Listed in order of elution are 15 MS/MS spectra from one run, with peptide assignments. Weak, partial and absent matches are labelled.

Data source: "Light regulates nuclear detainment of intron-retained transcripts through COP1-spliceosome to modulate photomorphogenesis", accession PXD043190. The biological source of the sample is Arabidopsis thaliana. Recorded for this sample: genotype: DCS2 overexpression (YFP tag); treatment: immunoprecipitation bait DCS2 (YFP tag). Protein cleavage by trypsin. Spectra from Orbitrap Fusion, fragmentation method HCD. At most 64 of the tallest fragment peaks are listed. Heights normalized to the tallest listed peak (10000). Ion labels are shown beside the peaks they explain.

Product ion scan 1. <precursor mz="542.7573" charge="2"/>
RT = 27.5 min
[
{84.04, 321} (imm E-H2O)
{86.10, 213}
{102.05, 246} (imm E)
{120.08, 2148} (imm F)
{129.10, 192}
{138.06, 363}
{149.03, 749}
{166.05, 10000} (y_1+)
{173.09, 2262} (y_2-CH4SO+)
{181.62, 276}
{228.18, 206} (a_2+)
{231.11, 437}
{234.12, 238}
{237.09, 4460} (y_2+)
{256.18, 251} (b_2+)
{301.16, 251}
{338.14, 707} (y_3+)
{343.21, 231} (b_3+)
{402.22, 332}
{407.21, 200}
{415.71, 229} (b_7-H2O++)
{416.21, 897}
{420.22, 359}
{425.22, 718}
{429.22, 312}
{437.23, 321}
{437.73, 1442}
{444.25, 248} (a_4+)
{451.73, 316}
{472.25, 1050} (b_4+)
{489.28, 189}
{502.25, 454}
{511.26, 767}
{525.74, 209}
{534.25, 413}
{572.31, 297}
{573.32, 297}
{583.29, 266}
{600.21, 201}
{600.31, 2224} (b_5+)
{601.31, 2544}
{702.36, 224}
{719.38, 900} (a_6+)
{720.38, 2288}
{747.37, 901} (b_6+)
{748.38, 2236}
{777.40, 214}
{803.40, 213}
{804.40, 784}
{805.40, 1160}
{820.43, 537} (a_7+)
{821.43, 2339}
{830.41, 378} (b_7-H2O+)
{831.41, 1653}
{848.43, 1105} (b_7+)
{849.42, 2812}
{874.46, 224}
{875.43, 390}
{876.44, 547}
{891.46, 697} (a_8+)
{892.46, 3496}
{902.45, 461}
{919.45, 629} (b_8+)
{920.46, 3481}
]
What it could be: {"RVSEQFTAM(ox)": 0.99}
Precursor mass error: -1.7 ppm; Residues the ladder does not order: R1-V2

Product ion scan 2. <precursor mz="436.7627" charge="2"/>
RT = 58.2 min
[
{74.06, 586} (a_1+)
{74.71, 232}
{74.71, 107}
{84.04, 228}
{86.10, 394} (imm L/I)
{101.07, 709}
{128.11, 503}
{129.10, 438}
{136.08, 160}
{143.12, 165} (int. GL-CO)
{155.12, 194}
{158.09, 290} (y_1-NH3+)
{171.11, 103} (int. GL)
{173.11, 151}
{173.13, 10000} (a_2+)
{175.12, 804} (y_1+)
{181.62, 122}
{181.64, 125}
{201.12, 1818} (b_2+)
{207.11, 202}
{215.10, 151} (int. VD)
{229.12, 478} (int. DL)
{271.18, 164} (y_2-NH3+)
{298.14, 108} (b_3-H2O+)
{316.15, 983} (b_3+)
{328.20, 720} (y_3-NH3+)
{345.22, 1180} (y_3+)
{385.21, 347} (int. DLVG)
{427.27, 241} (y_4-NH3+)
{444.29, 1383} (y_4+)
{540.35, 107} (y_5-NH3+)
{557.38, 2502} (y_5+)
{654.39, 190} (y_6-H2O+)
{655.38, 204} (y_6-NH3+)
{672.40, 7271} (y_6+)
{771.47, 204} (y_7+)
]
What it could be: {"TVDLVGLR": 0.99}
Precursor mass error: -2.1 ppm; Residues the ladder does not order: G6-L7

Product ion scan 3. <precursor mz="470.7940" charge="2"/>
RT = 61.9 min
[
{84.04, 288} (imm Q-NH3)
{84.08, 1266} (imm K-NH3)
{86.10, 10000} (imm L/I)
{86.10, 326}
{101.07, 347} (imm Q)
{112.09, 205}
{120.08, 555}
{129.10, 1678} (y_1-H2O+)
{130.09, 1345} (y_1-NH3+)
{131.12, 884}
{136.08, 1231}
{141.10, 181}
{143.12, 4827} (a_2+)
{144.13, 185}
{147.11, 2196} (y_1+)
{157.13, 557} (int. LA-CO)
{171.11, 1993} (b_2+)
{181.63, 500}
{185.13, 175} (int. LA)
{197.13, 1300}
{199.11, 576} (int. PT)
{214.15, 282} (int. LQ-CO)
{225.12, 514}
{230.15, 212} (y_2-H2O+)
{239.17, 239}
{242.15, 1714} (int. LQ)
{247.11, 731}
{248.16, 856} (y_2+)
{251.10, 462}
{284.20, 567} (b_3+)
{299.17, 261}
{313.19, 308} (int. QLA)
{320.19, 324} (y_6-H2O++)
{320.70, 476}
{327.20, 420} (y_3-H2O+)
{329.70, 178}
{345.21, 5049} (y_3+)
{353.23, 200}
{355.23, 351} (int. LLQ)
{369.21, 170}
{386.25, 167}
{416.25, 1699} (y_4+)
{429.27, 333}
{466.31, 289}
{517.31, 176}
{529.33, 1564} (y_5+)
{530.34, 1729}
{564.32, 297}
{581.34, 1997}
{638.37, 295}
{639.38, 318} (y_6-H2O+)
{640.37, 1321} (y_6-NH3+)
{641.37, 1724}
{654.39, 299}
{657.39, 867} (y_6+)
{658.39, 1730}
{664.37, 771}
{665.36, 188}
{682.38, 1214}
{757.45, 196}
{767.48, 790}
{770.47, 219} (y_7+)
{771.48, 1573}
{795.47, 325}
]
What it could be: {"GLLQLAPTK": 0.99}
Precursor mass error: -2.0 ppm; Residues the ladder does not order: G1-L2

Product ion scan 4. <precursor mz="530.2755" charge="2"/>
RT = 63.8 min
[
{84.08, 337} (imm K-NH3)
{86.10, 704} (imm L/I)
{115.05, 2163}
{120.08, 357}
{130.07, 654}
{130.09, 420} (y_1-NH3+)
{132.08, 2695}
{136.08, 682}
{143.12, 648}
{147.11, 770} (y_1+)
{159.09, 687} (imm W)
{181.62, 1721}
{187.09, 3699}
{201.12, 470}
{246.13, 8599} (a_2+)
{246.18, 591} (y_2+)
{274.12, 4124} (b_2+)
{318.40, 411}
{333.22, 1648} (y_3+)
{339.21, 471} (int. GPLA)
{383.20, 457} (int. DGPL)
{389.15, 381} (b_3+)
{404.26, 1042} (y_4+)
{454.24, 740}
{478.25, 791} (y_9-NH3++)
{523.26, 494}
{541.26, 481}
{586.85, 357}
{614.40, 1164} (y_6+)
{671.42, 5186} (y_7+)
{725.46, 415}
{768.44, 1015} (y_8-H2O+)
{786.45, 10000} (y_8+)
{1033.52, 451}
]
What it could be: {"SWDGPLASVK": 0.99}
Precursor mass error: -3.0 ppm; Residues the ladder does not order: S1-W2, P5-L6

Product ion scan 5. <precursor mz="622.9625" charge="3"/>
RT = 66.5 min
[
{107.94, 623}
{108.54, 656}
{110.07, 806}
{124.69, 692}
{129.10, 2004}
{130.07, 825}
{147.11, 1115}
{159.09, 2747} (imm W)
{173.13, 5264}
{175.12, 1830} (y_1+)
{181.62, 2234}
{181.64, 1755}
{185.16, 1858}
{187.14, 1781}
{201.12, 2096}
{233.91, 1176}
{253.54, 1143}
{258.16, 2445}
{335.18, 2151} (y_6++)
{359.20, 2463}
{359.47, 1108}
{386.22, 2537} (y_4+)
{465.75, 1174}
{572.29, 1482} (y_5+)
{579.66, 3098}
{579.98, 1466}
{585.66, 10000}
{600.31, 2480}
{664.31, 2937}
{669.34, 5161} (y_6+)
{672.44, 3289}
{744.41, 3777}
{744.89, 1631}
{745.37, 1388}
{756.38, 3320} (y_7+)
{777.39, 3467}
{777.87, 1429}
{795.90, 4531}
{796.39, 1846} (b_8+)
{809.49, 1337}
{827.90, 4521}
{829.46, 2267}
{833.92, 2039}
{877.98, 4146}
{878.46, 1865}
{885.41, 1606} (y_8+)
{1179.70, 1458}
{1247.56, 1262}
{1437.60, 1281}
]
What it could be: {"AAKPDEPSWESPWGPGR": 0.90}
Precursor mass error: -2.1 ppm; Residues the ladder does not order: A1-S8, G14-G16

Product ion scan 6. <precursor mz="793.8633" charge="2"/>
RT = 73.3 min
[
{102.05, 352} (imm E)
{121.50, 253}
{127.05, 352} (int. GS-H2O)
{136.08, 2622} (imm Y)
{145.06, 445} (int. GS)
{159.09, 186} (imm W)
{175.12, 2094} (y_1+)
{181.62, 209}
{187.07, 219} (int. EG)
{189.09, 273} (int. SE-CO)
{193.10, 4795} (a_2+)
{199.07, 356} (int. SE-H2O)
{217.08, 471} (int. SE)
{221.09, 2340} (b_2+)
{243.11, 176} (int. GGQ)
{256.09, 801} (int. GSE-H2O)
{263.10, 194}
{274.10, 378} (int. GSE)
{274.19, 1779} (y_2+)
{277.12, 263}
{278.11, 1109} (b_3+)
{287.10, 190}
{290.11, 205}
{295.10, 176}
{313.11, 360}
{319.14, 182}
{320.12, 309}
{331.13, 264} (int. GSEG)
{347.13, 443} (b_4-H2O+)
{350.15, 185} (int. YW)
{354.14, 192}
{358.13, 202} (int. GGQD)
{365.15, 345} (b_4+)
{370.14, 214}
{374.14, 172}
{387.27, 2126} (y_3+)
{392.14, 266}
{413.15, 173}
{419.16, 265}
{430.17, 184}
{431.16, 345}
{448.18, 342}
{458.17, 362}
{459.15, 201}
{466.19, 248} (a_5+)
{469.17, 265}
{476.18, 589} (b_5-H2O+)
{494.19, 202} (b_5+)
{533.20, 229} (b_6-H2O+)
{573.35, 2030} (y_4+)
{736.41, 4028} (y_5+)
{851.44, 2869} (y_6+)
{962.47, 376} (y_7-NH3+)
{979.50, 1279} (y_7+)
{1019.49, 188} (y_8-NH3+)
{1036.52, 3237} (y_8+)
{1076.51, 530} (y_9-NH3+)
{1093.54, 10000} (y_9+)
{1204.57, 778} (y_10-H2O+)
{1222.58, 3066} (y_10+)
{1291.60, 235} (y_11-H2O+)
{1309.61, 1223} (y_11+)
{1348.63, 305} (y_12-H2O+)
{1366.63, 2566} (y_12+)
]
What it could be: {"GYGSEGGQDYWIVR": 0.99}
Precursor mass error: -2.6 ppm; Residues the ladder does not order: G1-Y2

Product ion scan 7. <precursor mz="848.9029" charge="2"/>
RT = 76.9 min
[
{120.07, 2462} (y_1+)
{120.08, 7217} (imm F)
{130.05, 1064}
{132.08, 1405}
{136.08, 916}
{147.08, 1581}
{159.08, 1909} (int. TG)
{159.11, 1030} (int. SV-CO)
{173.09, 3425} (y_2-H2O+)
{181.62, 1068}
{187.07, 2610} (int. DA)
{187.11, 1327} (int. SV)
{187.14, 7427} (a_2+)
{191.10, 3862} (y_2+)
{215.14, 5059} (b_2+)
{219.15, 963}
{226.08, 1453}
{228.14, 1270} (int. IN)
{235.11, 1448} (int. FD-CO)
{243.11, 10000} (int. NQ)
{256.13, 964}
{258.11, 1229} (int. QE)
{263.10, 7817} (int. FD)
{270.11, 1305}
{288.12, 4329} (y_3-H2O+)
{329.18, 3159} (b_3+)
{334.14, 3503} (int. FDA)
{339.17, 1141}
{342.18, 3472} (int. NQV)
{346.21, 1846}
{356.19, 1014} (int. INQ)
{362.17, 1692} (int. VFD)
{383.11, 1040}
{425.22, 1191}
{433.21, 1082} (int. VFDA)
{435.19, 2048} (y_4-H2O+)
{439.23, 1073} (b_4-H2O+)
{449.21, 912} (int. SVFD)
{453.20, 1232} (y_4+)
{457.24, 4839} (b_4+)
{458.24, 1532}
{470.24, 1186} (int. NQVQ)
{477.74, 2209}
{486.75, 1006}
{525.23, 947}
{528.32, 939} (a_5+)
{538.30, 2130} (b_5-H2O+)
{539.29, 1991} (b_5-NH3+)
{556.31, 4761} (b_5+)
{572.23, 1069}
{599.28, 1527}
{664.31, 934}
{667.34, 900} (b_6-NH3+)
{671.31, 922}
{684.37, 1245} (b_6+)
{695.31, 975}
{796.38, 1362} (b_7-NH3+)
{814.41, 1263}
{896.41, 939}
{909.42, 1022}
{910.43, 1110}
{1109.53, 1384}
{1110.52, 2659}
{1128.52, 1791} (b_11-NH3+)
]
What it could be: {"TINQVQETGSSVFDAT": 0.99}
Precursor mass error: -2.3 ppm; Residues the ladder does not order: T1-I2, E7-V12, F13-D14

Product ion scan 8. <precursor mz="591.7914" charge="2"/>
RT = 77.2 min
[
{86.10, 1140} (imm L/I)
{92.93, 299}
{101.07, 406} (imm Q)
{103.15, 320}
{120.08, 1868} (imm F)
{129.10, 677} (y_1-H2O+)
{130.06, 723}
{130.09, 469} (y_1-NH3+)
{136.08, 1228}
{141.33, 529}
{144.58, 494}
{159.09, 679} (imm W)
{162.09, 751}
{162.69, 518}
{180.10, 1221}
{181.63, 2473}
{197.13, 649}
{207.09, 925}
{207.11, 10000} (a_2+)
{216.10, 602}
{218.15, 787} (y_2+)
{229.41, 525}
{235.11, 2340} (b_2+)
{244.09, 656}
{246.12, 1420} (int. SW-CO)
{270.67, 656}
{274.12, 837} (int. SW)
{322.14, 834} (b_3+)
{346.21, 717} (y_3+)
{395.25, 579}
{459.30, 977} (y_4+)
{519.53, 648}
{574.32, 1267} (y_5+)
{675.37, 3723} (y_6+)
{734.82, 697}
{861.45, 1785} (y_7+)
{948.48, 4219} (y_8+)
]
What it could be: {"SFSWTDLQAK": 0.99}
Precursor mass error: -2.9 ppm; Residues the ladder does not order: S1-F2, A9-K10

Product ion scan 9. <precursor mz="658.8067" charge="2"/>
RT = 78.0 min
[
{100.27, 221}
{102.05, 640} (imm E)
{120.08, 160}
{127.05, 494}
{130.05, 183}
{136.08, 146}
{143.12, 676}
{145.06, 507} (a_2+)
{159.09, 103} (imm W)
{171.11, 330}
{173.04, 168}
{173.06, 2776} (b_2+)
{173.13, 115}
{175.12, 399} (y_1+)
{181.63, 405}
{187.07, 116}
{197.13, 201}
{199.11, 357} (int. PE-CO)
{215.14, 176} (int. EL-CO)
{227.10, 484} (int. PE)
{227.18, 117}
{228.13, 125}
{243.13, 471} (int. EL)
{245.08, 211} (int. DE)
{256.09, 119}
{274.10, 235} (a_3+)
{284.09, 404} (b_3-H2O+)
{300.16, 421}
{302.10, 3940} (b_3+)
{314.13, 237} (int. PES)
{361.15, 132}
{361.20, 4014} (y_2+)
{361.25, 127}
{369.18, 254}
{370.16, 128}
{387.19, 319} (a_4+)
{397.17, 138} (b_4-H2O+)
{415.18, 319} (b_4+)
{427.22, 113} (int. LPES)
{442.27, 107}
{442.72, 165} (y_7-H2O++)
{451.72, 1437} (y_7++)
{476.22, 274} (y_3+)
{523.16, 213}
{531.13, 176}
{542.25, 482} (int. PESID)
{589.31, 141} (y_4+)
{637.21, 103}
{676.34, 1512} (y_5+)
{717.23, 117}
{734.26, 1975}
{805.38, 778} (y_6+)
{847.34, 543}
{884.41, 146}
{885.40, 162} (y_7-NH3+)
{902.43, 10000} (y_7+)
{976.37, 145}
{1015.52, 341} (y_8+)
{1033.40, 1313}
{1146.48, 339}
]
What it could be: {"GDELPESIDWR": 0.99}
Precursor mass error: -4.2 ppm; Residues the ladder does not order: G1-D2

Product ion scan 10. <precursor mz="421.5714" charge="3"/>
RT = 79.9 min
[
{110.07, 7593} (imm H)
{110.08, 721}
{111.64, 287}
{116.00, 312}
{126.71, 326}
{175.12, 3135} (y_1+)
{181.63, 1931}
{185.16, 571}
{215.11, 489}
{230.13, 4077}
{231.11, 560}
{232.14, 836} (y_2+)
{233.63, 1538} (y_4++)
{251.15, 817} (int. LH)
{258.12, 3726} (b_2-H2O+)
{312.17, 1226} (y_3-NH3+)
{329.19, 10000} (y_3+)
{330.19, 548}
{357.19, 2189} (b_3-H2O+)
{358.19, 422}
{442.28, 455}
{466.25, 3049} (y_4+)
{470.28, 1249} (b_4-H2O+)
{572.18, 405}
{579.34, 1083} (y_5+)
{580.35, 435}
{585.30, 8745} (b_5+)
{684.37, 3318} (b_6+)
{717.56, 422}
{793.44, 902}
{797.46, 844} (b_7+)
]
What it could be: {"QFVID(-h2o)VLHPGR": 0.55}

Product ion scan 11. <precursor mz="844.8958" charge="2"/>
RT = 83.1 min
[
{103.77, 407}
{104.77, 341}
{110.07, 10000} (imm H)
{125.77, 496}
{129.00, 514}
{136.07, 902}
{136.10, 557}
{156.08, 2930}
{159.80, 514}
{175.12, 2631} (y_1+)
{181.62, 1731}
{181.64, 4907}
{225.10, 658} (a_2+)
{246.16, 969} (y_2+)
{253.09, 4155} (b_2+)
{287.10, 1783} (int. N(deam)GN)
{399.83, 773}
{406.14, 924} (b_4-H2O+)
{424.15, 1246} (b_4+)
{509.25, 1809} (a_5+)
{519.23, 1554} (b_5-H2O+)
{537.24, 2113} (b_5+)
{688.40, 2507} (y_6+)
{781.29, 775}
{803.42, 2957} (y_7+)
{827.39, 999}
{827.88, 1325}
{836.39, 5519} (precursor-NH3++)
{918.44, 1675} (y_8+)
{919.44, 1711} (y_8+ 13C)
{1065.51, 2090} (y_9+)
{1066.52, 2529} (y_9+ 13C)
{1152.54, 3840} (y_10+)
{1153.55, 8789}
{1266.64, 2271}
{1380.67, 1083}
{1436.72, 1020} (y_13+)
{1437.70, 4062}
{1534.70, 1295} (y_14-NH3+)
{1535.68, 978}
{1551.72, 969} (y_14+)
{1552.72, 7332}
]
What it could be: {"HN(deam)GNISFDDVTEIAR": 0.99}
Precursor mass error: -1.9 ppm; Residues the ladder does not order: G3-N4, V10-I13

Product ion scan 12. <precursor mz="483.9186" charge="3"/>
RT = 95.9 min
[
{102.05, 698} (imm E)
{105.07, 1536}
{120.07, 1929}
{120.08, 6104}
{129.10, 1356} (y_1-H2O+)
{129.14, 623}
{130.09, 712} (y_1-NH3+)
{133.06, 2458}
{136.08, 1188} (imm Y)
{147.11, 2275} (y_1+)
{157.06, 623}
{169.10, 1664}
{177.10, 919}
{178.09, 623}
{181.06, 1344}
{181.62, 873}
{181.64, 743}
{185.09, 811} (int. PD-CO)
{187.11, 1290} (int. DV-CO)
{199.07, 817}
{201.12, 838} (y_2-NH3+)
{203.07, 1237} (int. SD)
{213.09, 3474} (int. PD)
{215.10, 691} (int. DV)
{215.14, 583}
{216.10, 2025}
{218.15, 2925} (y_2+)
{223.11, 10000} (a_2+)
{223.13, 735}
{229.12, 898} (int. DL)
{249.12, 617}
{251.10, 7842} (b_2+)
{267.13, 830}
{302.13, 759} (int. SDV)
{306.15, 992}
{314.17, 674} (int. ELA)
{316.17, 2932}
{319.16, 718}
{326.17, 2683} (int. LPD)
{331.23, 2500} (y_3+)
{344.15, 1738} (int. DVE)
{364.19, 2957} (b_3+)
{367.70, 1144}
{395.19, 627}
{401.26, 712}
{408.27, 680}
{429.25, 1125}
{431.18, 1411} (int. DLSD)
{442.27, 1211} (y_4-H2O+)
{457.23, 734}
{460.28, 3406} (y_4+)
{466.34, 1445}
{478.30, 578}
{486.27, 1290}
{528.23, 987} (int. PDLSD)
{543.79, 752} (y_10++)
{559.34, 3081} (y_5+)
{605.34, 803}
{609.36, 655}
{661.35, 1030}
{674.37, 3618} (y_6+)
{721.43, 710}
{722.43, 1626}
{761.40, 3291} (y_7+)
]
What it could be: {"SYLPDLSDVELAK": 0.99}
Precursor mass error: -4.1 ppm; Residues the ladder does not order: S1-Y2, P4-L6

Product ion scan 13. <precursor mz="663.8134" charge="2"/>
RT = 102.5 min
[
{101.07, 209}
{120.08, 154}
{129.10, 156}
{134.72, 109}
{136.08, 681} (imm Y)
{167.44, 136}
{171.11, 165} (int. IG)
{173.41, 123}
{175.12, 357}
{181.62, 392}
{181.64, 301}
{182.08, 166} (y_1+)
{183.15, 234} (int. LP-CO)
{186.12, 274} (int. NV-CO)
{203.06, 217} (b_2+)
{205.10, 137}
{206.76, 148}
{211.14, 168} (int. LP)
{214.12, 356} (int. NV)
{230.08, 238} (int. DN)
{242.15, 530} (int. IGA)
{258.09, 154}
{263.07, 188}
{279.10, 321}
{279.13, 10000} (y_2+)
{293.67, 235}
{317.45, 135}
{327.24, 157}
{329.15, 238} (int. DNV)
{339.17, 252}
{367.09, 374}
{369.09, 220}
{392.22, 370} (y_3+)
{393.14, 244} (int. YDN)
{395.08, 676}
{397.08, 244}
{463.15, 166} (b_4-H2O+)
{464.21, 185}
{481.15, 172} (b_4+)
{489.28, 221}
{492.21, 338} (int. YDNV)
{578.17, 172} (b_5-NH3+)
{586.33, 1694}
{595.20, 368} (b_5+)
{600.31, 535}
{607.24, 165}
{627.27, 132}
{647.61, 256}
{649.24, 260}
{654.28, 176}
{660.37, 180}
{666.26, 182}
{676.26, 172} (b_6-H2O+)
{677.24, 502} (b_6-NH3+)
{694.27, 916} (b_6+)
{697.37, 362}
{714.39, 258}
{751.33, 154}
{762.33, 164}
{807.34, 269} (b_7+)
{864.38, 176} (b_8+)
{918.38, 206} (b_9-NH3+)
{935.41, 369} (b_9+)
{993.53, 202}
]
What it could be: {"SDYDNVIGALPY": 0.99}
Precursor mass error: -1.3 ppm; Protein's organism: Arabidopsis thaliana; Residues the ladder does not order: S1-D2, Y3-D4

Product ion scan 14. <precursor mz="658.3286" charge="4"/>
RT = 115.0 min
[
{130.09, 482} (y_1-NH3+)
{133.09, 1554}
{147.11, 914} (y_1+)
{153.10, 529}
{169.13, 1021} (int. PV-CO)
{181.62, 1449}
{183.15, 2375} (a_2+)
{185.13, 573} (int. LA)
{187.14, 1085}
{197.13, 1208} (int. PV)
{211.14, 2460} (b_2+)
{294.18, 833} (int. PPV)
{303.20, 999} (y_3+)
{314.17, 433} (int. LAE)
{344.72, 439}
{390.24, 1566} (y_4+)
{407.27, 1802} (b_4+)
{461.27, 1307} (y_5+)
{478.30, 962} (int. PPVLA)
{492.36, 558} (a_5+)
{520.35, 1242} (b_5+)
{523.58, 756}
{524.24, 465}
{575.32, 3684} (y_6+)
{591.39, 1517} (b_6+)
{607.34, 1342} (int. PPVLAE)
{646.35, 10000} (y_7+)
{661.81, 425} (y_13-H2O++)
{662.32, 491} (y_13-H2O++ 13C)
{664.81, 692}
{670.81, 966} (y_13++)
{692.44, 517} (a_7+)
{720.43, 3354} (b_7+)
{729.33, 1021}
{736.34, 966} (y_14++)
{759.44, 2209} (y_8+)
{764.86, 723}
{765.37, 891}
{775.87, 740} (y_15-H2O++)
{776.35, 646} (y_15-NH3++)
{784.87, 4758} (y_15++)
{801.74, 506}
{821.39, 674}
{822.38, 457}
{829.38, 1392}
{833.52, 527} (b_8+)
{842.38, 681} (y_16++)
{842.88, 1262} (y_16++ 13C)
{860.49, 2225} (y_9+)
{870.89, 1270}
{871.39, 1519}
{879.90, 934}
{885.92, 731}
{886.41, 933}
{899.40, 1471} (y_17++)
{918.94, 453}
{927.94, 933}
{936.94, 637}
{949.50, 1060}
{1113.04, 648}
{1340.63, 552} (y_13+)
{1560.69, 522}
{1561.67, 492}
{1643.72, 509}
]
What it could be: {"IPPVLAELNDPMEEAETIANASGVK with a sodium ion in place of a proton (+21.982 Da) (unlocalised)": 0.90}

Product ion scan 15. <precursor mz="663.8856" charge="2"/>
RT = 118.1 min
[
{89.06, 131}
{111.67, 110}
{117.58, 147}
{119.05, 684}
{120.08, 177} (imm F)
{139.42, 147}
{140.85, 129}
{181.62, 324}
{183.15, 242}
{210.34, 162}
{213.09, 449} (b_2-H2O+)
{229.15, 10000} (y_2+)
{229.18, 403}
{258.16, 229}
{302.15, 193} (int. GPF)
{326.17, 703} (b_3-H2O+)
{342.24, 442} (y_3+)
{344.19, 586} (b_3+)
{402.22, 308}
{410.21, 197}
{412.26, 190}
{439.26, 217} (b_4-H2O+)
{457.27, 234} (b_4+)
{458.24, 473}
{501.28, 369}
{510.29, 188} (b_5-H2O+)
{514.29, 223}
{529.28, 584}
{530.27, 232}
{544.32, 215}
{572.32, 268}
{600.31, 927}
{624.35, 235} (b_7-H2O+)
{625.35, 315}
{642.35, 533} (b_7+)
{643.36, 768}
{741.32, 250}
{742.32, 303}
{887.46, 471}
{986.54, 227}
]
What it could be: {"ETLIAGGPFVLPL": 0.85}
Precursor mass error: -2.1 ppm; Residues the ladder does not order: E1-L3, A5-G7, P8-V10, P12-L13